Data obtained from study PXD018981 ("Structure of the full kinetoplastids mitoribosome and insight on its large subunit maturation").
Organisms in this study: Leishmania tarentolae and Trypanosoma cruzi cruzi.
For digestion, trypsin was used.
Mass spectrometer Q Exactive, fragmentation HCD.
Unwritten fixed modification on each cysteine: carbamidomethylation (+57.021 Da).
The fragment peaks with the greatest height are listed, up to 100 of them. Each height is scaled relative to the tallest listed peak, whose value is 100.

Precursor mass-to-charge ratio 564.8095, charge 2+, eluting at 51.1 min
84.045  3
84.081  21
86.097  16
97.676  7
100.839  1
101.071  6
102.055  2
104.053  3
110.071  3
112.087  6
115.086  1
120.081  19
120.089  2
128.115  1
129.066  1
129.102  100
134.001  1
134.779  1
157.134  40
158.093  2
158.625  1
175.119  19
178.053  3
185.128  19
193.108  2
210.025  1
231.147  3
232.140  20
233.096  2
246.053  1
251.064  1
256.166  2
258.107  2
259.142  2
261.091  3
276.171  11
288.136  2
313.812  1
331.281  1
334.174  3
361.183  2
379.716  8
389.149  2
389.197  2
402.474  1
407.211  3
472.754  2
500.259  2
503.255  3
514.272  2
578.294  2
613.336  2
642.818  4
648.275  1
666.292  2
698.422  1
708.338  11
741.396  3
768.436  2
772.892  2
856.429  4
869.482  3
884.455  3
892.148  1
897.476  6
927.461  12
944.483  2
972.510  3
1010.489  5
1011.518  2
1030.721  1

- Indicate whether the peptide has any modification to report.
  No, nothing to report.

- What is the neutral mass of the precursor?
  First m/z − 1.00728, then × 2: 1127.604 Da.

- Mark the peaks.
  175.119 -> y1; 232.140 -> y2; 361.183 -> y3; 379.716 -> y6 2+; 944.483 -> y8; 472.754 -> y8 2+; 185.128 -> b2; 256.166 -> b3; 768.436 -> b7; 897.476 -> b8; 158.093 -> y1-NH3; 500.259 -> y4-NH3; 613.336 -> y5-NH3; 741.396 -> y6-NH3; 856.429 -> y7-NH3; 927.461 -> y8-NH3; 157.134 -> a2; 869.482 -> a8; 84.045 -> immonium E-H2O; 86.097 -> immonium L/I; 101.071 -> immonium Q; 102.055 -> immonium E; 112.087 -> immonium R-NH3

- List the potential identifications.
  AIADQLREGR, confident, 99%

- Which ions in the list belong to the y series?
  y1, y2, y3, y6 and y8.